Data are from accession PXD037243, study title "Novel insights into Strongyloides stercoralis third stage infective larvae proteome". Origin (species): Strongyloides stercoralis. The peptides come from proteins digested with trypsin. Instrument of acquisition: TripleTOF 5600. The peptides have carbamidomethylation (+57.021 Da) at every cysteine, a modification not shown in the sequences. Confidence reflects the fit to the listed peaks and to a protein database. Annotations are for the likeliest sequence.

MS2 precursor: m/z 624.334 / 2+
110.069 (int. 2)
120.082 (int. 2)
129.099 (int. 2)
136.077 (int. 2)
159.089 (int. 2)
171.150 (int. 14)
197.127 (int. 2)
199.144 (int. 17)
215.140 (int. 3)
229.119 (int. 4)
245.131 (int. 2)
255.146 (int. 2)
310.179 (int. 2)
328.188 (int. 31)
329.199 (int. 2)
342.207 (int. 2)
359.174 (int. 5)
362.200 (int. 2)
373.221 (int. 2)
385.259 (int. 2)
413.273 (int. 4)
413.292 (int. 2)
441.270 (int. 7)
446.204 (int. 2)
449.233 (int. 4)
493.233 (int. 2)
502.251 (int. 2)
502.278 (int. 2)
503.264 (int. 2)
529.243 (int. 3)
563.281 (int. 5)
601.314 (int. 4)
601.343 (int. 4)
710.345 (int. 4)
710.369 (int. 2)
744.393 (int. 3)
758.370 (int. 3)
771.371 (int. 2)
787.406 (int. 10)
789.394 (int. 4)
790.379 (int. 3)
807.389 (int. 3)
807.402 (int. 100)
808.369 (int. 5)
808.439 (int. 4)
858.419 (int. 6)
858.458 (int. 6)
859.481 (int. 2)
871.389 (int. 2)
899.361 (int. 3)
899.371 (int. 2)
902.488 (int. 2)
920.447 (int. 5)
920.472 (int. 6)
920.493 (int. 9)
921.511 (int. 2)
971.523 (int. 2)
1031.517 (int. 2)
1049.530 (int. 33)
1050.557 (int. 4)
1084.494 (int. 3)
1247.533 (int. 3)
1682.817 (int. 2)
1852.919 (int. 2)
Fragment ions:
mz,ion
120.08,immonium F
171.15,a2
199.14,b2
229.12,internal VE
245.13,internal PF
310.18,b3-H2O
328.19,b3
359.17,internal PFN
362.20,y3
441.27,b4
446.20,internal PFNS
449.23,y4
563.28,y5
710.35,y6
789.39,y7-H2O
790.38,y7-NH3
807.40,y7
902.49,y8-H2O
920.49,y8
1031.52,y9-H2O
1049.53,y9
Likeliest peptide: VVEIPFNSTNK - 99%
Formula: C56H90N14O18 | Calculated mass: 1246.6558 Da | Share of listed intensity explained: 67% | Cleavages seen: 7 of 10 | Observed mass: 1246.653 Da